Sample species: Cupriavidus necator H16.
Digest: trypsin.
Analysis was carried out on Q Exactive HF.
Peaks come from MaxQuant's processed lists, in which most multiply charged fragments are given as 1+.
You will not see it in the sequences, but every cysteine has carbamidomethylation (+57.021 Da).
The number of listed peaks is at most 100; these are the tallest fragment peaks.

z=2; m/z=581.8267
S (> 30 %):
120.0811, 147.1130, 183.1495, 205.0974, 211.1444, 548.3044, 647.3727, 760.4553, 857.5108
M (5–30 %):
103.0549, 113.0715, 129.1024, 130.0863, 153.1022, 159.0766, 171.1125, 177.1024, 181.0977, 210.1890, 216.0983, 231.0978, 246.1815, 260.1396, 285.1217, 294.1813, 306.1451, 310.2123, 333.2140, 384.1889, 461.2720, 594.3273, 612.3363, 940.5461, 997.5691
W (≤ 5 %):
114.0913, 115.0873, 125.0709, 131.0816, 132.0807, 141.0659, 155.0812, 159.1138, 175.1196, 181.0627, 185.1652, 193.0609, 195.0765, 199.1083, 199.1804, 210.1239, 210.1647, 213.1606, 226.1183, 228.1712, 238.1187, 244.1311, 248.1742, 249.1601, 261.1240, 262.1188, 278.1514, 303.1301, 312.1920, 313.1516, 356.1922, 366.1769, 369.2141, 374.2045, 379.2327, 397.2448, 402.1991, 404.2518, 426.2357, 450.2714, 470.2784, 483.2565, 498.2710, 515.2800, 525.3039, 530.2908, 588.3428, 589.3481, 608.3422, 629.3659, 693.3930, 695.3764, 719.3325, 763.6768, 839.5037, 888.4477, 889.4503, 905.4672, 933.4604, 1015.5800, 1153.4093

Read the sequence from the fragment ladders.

Neutral mass 1161.639 Da (precursor m/z 581.8267, 2+).

y ions in order from the C-terminus, measured from water plus a proton (19.018):
y1 147.1130: +128.0952 = K
y2 246.1815: +99.0685 = V
y3 333.2140: +87.0325 = S
y4 404.2518: +71.0378 = A
y5 461.2720: +57.0202 = G
y6 548.3044: +87.0324 = S
y7 647.3727: +99.0683 = V
y8 760.4553: +113.0826 = L/I
y9 857.5108: +97.0555 = P
y11 1015.5800: +158.0692 = possibly A + S, or G + T
Final y -> MH+: 147.07 = F

The b ladder begins at 1.007 (a proton) and is read from the N-terminus:
b2 205.0974: +204.0901 = possibly F + G
b3 306.1451: +101.0477 = T

Given the precursor mass, the b ion at 205.0974 and the y ion at 1015.5800 break bonds that are 57.02 apart: G

It matches FGTPLVSGASVK, which is 1161.639 Da by calculation. These steps cannot tell L from I.

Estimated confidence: 99%
Peak annotations:
  147.1130 y1
  246.1815 y2
  333.2140 y3
  404.2518 y4
  461.2720 y5
  548.3044 y6
  647.3727 y7
  760.4553 y8
  857.5108 y9
  1015.5800 y11
  205.0974 b2
  306.1451 b3
  129.1024 y1-H2O
  130.0863 y1-NH3
  228.1712 y2-H2O
  530.2908 y6-H2O
  629.3659 y7-H2O
  839.5037 y9-H2O
  940.5461 y10-H2O
  997.5691 y11-H2O
  498.2710 b5-H2O
  177.1024 a2
  278.1514 a3
  131.0816 GT-CO internal
  141.0659 GT-H2O internal
  159.0766 GT internal
  171.1125 TP-CO internal
  181.0977 TP-H2O internal
  183.1495 PL-CO internal
  185.1652 LV-CO internal
  199.1083 TP internal
  211.1444 PL internal
  213.1606 LV internal
  216.0983 SGA internal
  226.1183 VSG-H2O internal
  244.1311 VSG internal
  294.1813 TPL-H2O internal
  303.1301 SGAS internal
  310.2123 PLV internal
  312.1920 TPL internal
  369.2141 GTPL internal
  397.2448 PLVS internal
  525.3039 PLVSGA internal
  120.0811 F immonium